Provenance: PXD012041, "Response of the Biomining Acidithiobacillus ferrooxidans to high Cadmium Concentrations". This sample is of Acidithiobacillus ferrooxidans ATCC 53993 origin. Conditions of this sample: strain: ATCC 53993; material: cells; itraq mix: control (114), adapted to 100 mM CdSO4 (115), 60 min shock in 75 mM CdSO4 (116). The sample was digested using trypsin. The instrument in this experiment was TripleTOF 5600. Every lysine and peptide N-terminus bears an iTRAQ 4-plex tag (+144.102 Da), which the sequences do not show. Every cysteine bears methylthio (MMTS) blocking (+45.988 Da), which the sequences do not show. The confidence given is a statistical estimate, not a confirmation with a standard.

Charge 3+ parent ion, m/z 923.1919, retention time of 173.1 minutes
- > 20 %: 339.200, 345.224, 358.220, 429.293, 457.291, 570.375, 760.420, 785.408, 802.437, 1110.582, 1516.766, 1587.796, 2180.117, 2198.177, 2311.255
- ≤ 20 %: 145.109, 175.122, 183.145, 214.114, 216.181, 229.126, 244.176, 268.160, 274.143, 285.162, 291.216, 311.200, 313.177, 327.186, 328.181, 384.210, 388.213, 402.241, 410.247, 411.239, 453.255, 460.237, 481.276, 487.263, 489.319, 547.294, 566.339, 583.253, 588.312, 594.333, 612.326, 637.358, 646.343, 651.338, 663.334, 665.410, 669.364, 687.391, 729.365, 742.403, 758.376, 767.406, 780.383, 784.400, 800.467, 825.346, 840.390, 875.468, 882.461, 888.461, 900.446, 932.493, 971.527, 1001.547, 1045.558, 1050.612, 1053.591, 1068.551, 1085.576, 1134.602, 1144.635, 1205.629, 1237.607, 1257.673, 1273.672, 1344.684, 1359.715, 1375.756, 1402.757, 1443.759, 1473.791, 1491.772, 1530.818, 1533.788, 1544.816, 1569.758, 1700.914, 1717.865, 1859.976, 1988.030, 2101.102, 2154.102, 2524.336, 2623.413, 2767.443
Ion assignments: y1 +R at 175.12 | y3 +VA at 345.22 | y5 +WD at 646.34 | y6 +R at 802.44 | y13 at 1533.79 | y13²⁺ at 767.41 | y17 at 1859.98 | y19 +GA at 1988.03 | y20 +L at 2101.10 | y21 +P at 2198.18 | y22 +L at 2311.26 | y24 +NV at 2524.34 | b1 +V at 244.18 | b2 +N at 358.22 | b3 +V at 457.29 | b4 +L at 570.38 | y2-NH3 at 229.13 | y6-NH3 at 785.41 | y7-NH3 at 900.45 | y9-NH3 at 1110.58 | y13-NH3 at 1516.77 | y13-H2O²⁺ at 758.38 | y14-NH3 at 1587.80 | a1 at 216.18 | a3 at 429.29 | int(PLGA) at 339.20 | int(PLGAAA) at 481.28 | intact tag at 145.11
Top hit: VNVLPLGAAALAGTTFPIDRWDVAR
Probability correct: 99%
Modifications: only the fixed ones; Calculated monoisotopic mass: 2766.5303 Da; Mass error: +8.5 ppm; Share of listed intensity explained: 51%; Protein match: Argininosuccinate lyase (argH, A0A2W1KDB3); Position in protein: 191-215
Looks chimeric with: ENVTVIWDHSVAEVLGDASGVTGLR/3 at m/z 923.50, with b3 at 487.26 | b4 at 588.31 | b6 at 800.47 | y11 at 1045.56 | y12 at 1144.64 | y13 at 1273.67 | y16 at 1530.82